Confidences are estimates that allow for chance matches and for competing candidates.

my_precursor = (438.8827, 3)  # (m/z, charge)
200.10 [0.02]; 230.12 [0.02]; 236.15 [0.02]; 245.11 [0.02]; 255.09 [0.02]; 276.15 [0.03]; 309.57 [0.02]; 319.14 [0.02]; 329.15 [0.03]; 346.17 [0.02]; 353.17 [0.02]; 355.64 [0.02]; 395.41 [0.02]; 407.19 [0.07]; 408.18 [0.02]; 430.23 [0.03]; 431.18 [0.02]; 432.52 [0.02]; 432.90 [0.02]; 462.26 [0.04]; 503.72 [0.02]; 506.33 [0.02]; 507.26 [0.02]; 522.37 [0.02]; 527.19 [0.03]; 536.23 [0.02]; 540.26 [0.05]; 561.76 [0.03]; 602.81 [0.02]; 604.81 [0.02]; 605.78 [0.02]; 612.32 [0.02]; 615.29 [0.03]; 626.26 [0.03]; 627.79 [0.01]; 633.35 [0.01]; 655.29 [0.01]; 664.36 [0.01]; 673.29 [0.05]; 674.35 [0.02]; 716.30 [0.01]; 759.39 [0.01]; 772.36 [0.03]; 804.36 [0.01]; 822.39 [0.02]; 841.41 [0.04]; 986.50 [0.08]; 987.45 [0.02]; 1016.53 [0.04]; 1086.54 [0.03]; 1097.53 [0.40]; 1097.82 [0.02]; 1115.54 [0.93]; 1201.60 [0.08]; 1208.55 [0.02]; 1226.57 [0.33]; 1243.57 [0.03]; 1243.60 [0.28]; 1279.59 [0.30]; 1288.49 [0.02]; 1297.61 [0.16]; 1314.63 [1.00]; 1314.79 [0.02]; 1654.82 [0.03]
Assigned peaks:
200.10	b2
276.15	y2
329.15	b3
407.19	y3
527.19	int. HEME
536.23	y4
655.29	y5-H2O
673.29	y5
772.36	y6
986.50	y7
1097.53	y8-H2O
1115.54	y8
1226.57	y9-NH3
1243.60	y9
1314.63	precursor
ID: AQEK[hydroxyisobutyryl]VHEMEK
Probability correct: 0.90
Modified residues: hydroxyisobutyrylation on K4; Formula: C55H91N15O20S; Theoretical neutral mass: 1313.6286 Da; Explained intensity: 68%; Cleavages seen: 8 of 9; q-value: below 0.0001; Protein match: Kinesin-1 heavy chain (Kif5b, Q61768); Location: 676-685

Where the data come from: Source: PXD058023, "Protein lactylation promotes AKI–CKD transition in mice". The origin of the sample is Mus musculus. Proteins were digested with trypsin. The instrument was timsTOF Pro. Note that fragments of known charge are reported as if singly charged.